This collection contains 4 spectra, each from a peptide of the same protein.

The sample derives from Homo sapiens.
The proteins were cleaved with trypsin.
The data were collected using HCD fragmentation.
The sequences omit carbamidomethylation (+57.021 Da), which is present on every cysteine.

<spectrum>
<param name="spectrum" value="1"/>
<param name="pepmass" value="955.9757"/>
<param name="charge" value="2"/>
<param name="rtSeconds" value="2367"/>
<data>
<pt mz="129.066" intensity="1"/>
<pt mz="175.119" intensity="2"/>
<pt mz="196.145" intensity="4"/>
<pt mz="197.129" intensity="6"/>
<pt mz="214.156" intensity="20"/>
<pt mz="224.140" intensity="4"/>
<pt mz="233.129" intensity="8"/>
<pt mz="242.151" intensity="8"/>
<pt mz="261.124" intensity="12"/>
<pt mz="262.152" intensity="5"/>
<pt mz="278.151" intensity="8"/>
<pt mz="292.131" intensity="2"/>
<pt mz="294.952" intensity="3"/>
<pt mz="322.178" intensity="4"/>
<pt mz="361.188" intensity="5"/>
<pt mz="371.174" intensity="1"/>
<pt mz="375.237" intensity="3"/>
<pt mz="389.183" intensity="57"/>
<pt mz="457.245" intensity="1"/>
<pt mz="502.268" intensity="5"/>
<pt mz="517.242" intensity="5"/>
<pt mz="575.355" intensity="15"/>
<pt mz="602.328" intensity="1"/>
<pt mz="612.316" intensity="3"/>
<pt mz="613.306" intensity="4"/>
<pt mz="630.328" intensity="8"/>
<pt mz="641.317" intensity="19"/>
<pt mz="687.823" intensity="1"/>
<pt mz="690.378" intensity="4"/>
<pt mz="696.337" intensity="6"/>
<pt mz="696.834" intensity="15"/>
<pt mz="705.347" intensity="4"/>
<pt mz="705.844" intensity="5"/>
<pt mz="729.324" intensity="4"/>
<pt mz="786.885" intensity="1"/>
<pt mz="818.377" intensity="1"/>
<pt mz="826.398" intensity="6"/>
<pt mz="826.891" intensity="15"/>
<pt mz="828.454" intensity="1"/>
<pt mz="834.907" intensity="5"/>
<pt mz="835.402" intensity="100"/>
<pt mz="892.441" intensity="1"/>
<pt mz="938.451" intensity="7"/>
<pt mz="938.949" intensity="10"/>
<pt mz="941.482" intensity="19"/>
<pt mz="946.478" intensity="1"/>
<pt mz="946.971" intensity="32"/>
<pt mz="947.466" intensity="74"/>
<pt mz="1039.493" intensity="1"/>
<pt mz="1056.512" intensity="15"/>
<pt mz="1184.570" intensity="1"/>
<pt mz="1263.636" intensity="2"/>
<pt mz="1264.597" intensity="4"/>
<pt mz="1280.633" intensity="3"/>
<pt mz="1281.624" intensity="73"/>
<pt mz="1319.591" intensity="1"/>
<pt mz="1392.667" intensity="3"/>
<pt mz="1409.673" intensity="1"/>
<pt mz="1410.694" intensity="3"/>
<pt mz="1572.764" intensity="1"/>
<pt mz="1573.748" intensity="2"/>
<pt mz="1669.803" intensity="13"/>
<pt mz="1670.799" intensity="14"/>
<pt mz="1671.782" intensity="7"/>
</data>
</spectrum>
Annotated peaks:
m/z 175.119: y1
m/z 262.152: y2
m/z 375.237: y3
m/z 575.355: y5
m/z 690.378: y6
m/z 941.482: y8
m/z 1056.512: y9
m/z 1184.570: y10
m/z 1281.624: y11
m/z 641.317: y11(2+)
m/z 1409.673: y12
m/z 705.347: y12(2+)
m/z 786.885: y13(2+)
m/z 1669.803: y14
m/z 835.402: y14(2+)
m/z 242.151: b2
m/z 502.268: b4
m/z 630.328: b5
m/z 1039.493: y9-17
m/z 1264.597: y11-17
m/z 1392.667: y12-17
m/z 696.337: y12-18(2+)
m/z 696.834: y12-17(2+)
m/z 826.398: y14-18(2+)
m/z 826.891: y14-17(2+)
m/z 224.140: b2-18
m/z 322.178: b3-17
m/z 612.316: b5-18
m/z 613.306: b5-17
m/z 214.156: a2
m/z 946.971: parent-18(2+)
m/z 947.466: parent-17(2+)
m/z 233.129: int PY-28
m/z 261.124: int PY
m/z 292.131: int YQ
m/z 389.183: int PYQ
m/z 517.242: int YQPQ
m/z 729.324: int PYQPQN(+0.98)
m/z 705.844: y12(2+) isotope
m/z 1670.799: y14 isotope
Candidate sequences: {"QIPYQPQN(+0.98)NHDSLLSR": "98%"}

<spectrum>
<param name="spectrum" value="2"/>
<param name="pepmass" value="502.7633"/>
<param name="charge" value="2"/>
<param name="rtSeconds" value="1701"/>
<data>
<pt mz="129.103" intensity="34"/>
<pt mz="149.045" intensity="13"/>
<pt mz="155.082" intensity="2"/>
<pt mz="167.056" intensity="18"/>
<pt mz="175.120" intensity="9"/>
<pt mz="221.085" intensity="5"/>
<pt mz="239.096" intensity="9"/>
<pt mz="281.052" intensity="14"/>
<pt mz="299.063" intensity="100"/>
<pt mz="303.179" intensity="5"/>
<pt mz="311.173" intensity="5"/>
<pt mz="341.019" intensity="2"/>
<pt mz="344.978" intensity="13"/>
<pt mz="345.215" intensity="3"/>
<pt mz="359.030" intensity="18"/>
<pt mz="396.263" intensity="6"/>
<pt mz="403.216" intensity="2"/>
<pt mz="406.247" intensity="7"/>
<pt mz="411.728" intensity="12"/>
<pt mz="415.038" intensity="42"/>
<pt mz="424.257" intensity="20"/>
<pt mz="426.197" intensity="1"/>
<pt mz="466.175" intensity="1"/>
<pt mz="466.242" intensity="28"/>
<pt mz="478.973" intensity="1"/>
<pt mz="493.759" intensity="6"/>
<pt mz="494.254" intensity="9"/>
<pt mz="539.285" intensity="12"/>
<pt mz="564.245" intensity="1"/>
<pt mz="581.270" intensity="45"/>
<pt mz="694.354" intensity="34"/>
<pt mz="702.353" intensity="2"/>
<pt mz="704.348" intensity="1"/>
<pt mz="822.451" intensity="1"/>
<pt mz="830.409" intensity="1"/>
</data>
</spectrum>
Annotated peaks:
m/z 175.120: y1
m/z 303.179: y2
m/z 466.242: y3
m/z 581.270: y4
m/z 694.354: y5
m/z 822.451: y6
m/z 411.728: y6(2+)
m/z 311.173: b3
m/z 424.257: b4
m/z 539.285: b5
m/z 702.353: b6
m/z 830.409: b7
m/z 564.245: y4-17
m/z 403.216: y6-17(2+)
m/z 406.247: b4-18
m/z 155.082: a2
m/z 396.263: a4
m/z 493.759: parent-18(2+)
m/z 494.254: parent-17(2+)
Candidate sequences: {"(-17.03)-QAKLDYQR": "99%"}

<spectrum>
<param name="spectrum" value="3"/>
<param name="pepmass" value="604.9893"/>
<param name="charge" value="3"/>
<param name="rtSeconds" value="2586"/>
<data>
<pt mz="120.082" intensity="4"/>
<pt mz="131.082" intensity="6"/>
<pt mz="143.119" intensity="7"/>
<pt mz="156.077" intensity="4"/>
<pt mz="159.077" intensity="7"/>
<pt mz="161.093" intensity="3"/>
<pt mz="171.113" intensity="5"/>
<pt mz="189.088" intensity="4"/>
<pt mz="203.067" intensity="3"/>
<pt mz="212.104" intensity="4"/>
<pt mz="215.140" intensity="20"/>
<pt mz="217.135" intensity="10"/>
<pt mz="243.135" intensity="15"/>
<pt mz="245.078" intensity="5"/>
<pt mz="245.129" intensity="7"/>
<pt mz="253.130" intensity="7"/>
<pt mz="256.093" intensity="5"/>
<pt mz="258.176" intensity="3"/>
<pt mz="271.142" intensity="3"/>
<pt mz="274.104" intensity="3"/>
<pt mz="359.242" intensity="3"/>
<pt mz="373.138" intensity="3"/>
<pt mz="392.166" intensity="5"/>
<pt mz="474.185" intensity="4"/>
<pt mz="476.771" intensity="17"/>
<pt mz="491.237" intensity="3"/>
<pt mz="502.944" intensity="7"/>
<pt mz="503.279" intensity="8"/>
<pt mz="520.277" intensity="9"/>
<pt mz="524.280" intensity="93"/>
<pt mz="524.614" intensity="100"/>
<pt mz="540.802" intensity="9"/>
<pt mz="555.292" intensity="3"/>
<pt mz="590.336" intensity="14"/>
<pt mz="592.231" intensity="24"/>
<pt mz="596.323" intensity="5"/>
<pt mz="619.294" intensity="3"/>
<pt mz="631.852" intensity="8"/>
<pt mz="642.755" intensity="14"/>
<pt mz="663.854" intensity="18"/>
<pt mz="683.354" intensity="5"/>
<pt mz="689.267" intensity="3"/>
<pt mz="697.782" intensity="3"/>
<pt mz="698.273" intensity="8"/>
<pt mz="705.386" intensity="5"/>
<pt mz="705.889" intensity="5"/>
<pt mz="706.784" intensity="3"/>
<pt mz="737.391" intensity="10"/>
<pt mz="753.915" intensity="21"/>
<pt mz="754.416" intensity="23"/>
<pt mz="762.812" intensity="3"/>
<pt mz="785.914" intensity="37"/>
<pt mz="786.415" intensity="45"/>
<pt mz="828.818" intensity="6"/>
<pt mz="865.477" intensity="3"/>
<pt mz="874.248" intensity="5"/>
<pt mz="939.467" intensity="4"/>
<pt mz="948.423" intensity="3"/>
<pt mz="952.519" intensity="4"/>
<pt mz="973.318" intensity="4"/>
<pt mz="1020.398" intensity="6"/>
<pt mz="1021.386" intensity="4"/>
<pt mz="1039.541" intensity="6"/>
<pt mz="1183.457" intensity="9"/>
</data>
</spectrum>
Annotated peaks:
m/z 258.176: y4(2+)
m/z 476.771: y8(2+)
m/z 540.802: y9(2+)
m/z 590.336: y10(2+)
m/z 663.854: y11(2+)
m/z 737.391: y12(2+)
m/z 785.914: y13(2+)
m/z 524.280: y13(3+)
m/z 243.135: b2
m/z 631.852: y11-64(2+)
m/z 705.386: y12-64(2+)
m/z 753.915: y13-64(2+)
m/z 215.140: a2
m/z 392.166: int PFM(+15.99)
m/z 491.237: int PFM(+15.99)V
m/z 619.294: int PFM(+15.99)VQ
m/z 120.082: immonium F
m/z 524.614: y13(3+) isotope
m/z 705.889: y12-64(2+) isotope
m/z 754.416: y13-64(2+) isotope
m/z 786.415: y13(2+) isotope
Candidate sequences: {"LEPFM(+15.99)VQPNPEARLR": "99%"}

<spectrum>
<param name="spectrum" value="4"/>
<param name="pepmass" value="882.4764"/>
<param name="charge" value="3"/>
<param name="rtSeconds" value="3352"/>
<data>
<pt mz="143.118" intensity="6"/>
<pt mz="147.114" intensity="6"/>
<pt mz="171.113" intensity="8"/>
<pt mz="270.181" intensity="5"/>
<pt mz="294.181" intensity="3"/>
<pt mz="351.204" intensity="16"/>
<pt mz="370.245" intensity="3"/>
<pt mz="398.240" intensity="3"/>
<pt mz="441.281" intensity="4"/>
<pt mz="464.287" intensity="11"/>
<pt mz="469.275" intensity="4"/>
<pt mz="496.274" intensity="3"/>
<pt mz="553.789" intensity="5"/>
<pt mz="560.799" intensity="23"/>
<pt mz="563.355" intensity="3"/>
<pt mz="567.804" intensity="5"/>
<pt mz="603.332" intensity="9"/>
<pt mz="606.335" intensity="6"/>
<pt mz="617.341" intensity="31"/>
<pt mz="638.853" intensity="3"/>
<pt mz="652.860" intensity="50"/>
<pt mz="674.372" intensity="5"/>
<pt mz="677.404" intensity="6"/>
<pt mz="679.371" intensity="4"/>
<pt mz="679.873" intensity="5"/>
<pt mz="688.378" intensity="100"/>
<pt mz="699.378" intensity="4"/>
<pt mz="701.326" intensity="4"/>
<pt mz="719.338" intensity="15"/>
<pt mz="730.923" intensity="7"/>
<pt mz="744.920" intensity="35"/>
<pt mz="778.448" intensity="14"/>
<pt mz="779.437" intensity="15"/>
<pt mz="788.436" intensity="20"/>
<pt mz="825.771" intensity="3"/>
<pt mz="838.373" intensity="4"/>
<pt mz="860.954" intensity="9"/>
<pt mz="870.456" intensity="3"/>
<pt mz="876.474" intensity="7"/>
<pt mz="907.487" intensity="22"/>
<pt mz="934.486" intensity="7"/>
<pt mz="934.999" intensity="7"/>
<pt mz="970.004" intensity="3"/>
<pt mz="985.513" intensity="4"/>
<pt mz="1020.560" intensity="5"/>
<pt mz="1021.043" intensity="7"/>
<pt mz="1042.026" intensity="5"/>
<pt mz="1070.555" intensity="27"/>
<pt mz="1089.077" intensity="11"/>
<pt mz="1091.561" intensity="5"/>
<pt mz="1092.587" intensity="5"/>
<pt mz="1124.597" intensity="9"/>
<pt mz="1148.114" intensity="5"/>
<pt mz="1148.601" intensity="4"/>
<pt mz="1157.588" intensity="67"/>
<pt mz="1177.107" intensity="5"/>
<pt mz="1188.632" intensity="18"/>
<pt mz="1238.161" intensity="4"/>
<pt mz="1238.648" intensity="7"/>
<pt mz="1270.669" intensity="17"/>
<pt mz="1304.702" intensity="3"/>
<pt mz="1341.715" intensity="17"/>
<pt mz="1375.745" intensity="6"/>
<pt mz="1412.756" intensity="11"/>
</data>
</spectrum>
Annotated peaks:
m/z 147.114: y1
m/z 294.181: y2
m/z 351.204: y3
m/z 464.287: y4
m/z 563.355: y5
m/z 677.404: y6
m/z 778.448: y7
m/z 907.487: y8
m/z 1070.555: y9
m/z 1157.588: y10
m/z 1270.669: y11
m/z 1341.715: y12
m/z 1412.756: y13
m/z 970.004: y17(2+)
m/z 1020.560: y18(2+)
m/z 1089.077: y19(2+)
m/z 1124.597: y20(2+)
m/z 1188.632: y22(2+)
m/z 1238.161: y23(2+)
m/z 825.771: y23(3+)
m/z 171.113: b2
m/z 270.181: b3
m/z 398.240: b5
m/z 469.275: b6
m/z 606.335: b7
m/z 496.274: b10(2+)
m/z 560.799: b11(2+)
m/z 617.341: b12(2+)
m/z 1304.702: b13
m/z 652.860: b13(2+)
m/z 1375.745: b14
m/z 688.378: b14(2+)
m/z 744.920: b15(2+)
m/z 788.436: b16(2+)
m/z 934.486: b18(2+)
m/z 1042.026: b20(2+)
m/z 1091.561: b21(2+)
m/z 1148.114: b22(2+)
m/z 679.371: b14-18(2+)
m/z 679.873: b14-17(2+)
m/z 779.437: b16-18(2+)
m/z 860.954: b17-18(2+)
m/z 143.118: a2
m/z 370.245: a5
m/z 441.281: a6
m/z 876.474: parent-18(3+)
Candidate sequences: {"GLVGAAHTRQELAAISYETNVLGFK": "99%"}

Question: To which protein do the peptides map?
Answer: Tubby-related protein 3 (TULP3, O75386).

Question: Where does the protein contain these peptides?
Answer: QAKLDYQR (25-32), LEPFMVQPNPEARLR (44-58), GLVGAAHTRQELAAISYETNVLGFK (292-316), QIPYQPQNNHDSLLSR (334-349).

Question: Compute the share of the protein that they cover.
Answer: The peptides include 64 of the 442 residues of the protein (14%).